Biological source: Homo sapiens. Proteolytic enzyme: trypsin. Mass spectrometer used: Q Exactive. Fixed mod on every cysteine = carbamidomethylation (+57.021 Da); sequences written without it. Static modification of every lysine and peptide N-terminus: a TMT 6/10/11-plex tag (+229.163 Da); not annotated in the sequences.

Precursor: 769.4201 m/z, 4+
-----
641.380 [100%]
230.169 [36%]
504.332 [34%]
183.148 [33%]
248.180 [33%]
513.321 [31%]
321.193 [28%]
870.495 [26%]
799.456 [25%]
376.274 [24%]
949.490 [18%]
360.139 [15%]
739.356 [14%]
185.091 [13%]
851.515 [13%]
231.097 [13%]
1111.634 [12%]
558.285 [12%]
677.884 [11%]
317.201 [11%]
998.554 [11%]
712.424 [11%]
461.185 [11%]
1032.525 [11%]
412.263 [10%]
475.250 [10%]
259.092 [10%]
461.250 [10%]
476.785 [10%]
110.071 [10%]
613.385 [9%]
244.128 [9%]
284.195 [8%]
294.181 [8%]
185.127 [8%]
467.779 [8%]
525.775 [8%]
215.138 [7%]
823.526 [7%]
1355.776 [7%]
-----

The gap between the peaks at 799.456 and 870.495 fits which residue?
Observed 71.039, residue mass 71.037, matched to alanine (A).

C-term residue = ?
Lysine, i.e. K.

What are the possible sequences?
SLT(+79.97)QPITTEEVVIAATLQASAHQK (confidence 95%)

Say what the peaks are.
110.071 [Imm-H], 185.127 [int(IA)], 215.138 [int(IT)], 230.169 [whole tag], 231.097 [int(TE)], 244.128 [int(AAT)], 259.092 [int(EE)], 284.195 [int(VIA)], 317.201 [b1], 360.139 [int(TEE)], 376.274 [y1], 461.185 [int(TTEE)], 504.332 [y2], 513.321 [b3-H3PO4], 641.380 [b4-H3PO4], 677.884 [y11²⁺], 712.424 [y4], 739.356 [b4], 799.456 [y5], 851.515 [b6-H3PO4], 870.495 [y6], 949.490 [b6], 998.554 [y7], 1032.525 [b7-H2O], 1111.634 [y8]

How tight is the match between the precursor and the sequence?
We calculate m/z 769.4189, so the error is +1.5 ppm.

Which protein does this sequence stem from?
Isoform 2 of Supervillin (SVIL, O95425-2), residues 340 to 363.